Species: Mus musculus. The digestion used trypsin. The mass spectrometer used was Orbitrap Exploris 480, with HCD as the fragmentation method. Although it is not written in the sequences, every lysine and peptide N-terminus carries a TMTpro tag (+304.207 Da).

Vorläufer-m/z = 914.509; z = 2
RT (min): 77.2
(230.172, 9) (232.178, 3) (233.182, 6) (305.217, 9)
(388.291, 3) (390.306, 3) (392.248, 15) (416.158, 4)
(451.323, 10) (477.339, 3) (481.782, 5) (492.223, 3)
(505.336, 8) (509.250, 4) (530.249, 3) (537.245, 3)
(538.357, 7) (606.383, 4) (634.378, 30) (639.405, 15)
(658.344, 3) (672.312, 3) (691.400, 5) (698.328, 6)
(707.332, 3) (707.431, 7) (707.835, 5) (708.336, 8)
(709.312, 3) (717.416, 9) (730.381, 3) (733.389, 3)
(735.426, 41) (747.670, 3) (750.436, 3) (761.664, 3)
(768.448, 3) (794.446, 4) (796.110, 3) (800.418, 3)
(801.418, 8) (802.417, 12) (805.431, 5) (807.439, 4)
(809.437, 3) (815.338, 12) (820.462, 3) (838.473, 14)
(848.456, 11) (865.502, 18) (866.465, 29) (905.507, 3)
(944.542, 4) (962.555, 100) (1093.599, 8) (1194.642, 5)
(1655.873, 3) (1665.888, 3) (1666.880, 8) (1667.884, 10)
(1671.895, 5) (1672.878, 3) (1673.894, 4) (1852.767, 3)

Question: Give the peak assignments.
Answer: 451.323 (y1) | 538.357 (y2) | 639.405 (y3) | 768.448 (y4) | 865.502 (y5) | 962.555 (y6) | 481.782 (y6^2+) | 1093.599 (y7) | 1194.642 (y8) | 392.248 (b1) | 505.336 (b2) | 634.378 (b3) | 735.426 (b4) | 866.465 (b5) | 750.436 (y4-H2O) | 944.542 (y6-H2O) | 717.416 (b4-H2O) | 848.456 (b5-H2O) | 477.339 (a2) | 606.383 (a3) | 707.431 (a4) | 838.473 (a5) | 905.507 (precursor-H2O^2+) | 305.217 (cleaved tag)

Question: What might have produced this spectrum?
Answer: SLETMPPETSK - 99%

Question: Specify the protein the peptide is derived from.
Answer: Protein SON (Son, Q9QX47), residues 274 to 284.